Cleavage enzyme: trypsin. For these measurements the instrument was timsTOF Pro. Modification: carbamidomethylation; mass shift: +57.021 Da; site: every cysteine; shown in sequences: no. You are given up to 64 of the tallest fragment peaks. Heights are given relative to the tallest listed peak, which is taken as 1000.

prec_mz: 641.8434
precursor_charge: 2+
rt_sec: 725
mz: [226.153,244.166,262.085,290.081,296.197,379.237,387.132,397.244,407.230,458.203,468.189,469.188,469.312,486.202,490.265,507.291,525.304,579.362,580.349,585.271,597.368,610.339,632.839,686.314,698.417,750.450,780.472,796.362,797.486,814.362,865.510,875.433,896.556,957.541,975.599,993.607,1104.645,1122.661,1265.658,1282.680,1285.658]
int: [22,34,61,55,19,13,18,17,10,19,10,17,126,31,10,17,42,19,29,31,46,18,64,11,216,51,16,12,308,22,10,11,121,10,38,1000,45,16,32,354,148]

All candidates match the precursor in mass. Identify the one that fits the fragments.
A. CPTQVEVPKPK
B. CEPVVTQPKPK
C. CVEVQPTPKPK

Candidate B, CEPVVTQPKPK.

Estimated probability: 0.99
Fragment annotation:
244.166 y2
469.312 y4
597.368 y5
698.417 y6
797.486 y7
896.556 y8
993.607 y9
1122.661 y10
290.081 b2
387.132 b3
486.202 b4
585.271 b5
686.314 b6
814.362 b7
226.153 y2-H2O
580.349 y5-NH3
780.472 y7-NH3
975.599 y9-H2O
1104.645 y10-H2O
468.189 b4-H2O
796.362 b7-H2O
262.085 a2
458.203 a4
632.839 prec-H2O 2+
1282.680 prec
296.197 int. PVV
397.244 int. PVVT
525.304 int. PVVTQ